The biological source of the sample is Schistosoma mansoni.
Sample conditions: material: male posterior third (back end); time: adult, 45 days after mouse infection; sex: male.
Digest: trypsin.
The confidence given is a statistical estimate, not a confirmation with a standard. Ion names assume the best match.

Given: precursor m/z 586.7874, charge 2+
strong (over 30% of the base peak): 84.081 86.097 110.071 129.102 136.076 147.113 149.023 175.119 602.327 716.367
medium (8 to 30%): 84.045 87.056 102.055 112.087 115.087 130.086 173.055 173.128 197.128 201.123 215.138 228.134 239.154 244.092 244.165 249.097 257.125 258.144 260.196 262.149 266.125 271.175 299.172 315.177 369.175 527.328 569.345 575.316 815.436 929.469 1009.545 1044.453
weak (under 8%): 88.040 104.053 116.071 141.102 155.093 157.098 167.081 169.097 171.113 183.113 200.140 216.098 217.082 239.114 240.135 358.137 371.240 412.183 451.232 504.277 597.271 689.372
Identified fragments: 87.056 -> Imm-N, 88.040 -> a1, 112.087 -> Imm-R-NH3, 173.055 -> b2, 175.119 -> y1, 216.098 -> a3, 244.092 -> b3, 358.137 -> b4, 602.327 -> y6, 716.367 -> y7, 815.436 -> y8
Sequence: N(+0.98)GANVNPAGTTR - 0.98
Modified residues: deamidation on N1
Calculated mass: 1171.5582 Da
Error: +1.8 ppm
Share of listed intensity explained: 21%
Protein match: Aha1_N domain-containing protein (G4V7D8)
Species: Schistosoma mansoni
Order not fixed by the main ion series: N1-G2, P7-T11